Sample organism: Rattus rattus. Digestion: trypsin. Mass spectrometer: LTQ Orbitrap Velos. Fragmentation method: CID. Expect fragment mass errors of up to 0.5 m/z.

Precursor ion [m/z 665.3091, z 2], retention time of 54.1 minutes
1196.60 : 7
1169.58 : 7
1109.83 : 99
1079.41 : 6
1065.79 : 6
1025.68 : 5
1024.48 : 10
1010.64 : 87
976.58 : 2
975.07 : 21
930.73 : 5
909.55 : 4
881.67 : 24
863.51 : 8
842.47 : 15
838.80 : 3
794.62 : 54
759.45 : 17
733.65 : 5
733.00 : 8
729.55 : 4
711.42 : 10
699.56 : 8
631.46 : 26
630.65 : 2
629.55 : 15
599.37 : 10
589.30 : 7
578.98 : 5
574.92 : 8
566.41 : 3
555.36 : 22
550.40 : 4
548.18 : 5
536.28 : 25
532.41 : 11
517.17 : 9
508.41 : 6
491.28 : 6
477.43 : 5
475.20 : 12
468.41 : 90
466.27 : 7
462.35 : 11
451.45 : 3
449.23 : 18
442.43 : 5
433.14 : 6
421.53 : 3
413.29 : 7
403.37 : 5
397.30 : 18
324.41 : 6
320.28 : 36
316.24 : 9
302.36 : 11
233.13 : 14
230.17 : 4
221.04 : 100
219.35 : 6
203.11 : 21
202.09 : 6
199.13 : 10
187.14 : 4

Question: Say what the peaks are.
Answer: 221.04 = y2 +SD, 320.28 = y3 +V, 449.23 = y4 +E, 536.28 = y5 +S, 699.56 = y6 +Y, 468.41 = b1 +[+304.2054]-Y, 631.46 = b2 +Y, 794.62 = b3 +Y, 881.67 = b4 +S, 1010.64 = b5 +E, 1109.83 = b6 +V, 1196.60 = b7 +S, 203.11 = y2-H2O, 302.36 = y3-H2O, 863.51 = b4-H2O

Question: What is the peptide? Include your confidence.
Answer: [+304.2054]-YYYSEVSD
Confidence: 99%